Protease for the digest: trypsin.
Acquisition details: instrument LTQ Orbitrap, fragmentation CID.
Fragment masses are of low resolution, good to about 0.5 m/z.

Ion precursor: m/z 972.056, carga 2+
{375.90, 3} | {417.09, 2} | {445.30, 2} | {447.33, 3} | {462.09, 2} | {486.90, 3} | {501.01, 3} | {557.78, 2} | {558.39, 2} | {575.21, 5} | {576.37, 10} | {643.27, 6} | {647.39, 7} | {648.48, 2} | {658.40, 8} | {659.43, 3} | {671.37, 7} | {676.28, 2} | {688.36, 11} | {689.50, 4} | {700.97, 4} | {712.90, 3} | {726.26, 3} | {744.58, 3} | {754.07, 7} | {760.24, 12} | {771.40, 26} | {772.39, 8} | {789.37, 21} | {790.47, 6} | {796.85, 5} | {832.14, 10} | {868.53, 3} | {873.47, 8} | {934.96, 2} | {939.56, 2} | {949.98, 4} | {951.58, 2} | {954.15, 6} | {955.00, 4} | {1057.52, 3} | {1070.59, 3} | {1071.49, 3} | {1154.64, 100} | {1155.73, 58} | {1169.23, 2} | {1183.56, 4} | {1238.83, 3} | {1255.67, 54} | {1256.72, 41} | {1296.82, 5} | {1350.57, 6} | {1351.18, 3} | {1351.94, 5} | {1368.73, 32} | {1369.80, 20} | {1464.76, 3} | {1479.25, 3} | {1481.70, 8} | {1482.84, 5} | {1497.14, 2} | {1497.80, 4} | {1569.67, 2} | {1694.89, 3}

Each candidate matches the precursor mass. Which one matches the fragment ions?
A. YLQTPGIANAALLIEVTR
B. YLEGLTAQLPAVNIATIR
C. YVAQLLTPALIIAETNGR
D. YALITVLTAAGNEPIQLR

Option: C; peptide: YVAQLLTPALIIAETNGR.

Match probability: 0.99
Peak assignments: 445.30: b4-NH3+, 447.33: y4+, 462.09: b4+, 575.21: b5+, 576.37: y5+, 647.39: y6+, 648.48: y6+ 13C, 671.37: b6-NH3+, 688.36: b6+, 689.50: b6+ 13C, 760.24: y7+, 771.40: b7-H2O+, 789.37: b7+, 790.47: b7+ 13C, 832.14: y16-H2O++, 868.53: b8-H2O+, 873.47: y8+, 939.56: b9-H2O+, 1057.52: y10+, 1070.59: b10+, 1154.64: y11+, 1155.73: y11+ 13C, 1183.56: b11+, 1255.67: y12+, 1256.72: y12+ 13C, 1296.82: b12+, 1368.73: y13+, 1369.80: y13+ 13C, 1464.76: y14-NH3+, 1481.70: y14+, 1482.84: y14+ 13C, 1694.89: b16-NH3+